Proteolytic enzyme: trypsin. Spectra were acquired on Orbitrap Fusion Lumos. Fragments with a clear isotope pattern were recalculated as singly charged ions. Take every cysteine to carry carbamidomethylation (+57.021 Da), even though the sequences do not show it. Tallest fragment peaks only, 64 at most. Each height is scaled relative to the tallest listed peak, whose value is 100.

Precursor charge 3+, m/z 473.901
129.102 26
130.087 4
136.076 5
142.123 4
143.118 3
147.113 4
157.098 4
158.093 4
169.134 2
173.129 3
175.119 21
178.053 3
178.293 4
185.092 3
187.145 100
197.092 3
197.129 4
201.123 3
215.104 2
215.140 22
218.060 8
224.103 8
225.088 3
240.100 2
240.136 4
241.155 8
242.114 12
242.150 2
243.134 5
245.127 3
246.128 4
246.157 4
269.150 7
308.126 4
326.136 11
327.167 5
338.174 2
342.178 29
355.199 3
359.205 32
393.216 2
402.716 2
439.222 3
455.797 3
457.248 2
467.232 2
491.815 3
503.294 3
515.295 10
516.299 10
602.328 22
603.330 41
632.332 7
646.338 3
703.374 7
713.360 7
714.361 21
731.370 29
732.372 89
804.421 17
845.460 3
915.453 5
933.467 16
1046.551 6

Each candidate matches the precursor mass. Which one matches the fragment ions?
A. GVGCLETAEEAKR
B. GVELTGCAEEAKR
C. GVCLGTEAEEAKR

Which one? A, GVGCLETAEEAKR. Matched b and y ions by option: 10 for A, 5 for B and 7 for C.

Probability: 99%
Peak annotations:
129.102: a2+
175.119: y1+
804.421: y7+
933.467: y8+
703.374: y6+
632.332: y5+
1046.551: y9+
915.453: y8-H2O+
158.093: y1-NH3+
157.098: b2+
503.294: y4+
402.716: y7++
467.232: y8++